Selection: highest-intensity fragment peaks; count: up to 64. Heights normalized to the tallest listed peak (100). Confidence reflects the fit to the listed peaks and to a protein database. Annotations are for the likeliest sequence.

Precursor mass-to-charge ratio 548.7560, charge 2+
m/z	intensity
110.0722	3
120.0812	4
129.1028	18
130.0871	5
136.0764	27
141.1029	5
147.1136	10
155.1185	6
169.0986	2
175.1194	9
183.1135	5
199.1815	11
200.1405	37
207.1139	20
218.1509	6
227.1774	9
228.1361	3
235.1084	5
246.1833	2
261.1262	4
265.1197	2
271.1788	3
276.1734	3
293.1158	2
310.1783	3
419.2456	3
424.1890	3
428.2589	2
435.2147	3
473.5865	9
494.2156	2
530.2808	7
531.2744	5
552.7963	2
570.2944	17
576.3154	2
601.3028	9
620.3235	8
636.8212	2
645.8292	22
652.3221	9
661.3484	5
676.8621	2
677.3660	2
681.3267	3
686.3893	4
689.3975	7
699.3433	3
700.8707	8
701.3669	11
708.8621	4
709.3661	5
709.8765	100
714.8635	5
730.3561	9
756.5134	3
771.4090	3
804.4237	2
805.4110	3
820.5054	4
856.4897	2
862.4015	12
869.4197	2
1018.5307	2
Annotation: 129.1028 [y1-H2O]; 130.0871 [y1-NH3]; 136.0764 [immonium Y]; 147.1136 [y1]; 207.1139 [a2]; 235.1084 [b2]; 310.1783 [y2]; 424.1890 [int PYY]; 570.2944 [y4]; 681.3267 [y5-H2O]; 699.3433 [y5]; 862.4015 [y6]
Candidate sequences:
1. AYYEPYYK: 0.99
Intensity explained: 25%; Cleavages seen: 5 of 7; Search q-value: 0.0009; Organism: Acididesulfobacillus acetoxydans; Neutral mass: 1095.497 Da

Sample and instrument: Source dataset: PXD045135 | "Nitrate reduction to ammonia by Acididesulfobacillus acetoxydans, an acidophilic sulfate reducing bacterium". Source species: Acididesulfobacillus acetoxydans. Recorded for this sample: strain: DSM 29876; material: cells; medium: anoxic basal medium with glycerol and yeast extract; time: mid-exponential phase; treatment: nitrate as electron acceptor (20 mM nitrate). enzyme=trypsin. Spectra were recorded on Orbitrap Exploris 480 using HCD fragmentation.